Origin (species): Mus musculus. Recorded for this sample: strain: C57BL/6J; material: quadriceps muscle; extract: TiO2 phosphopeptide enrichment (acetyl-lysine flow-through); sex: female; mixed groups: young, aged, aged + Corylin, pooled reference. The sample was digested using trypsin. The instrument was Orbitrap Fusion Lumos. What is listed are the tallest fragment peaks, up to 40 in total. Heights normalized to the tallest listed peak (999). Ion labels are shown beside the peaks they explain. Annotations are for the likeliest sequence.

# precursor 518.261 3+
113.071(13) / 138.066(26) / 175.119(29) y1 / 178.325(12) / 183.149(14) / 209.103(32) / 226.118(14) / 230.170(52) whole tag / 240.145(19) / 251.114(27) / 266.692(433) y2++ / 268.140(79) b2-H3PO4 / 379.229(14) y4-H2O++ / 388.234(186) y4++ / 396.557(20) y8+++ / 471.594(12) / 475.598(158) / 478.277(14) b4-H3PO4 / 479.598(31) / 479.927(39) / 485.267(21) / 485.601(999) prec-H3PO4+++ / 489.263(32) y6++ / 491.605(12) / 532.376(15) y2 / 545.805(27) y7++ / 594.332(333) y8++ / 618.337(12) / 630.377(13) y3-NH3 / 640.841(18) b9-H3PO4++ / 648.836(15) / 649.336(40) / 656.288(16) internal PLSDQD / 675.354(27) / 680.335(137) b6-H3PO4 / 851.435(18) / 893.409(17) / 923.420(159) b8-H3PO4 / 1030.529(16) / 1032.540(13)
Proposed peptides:
1. [+42.0106]-S[+79.9663]RPLSDQDK[+229.1629]R: 99%
PTMs: acetylation on the N-terminus, phosphorylation on S1 and a TMT 6/10/11-plex tag on K9 | Calculated mass: 1551.7609 Da | Bond coverage: 6 of 9 | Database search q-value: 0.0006 | Protein's organism: Mus musculus | Precursor neutral mass: 1551.761 Da | Order not fixed by the main ion series: S1-R2, S5-D6, Q7-D8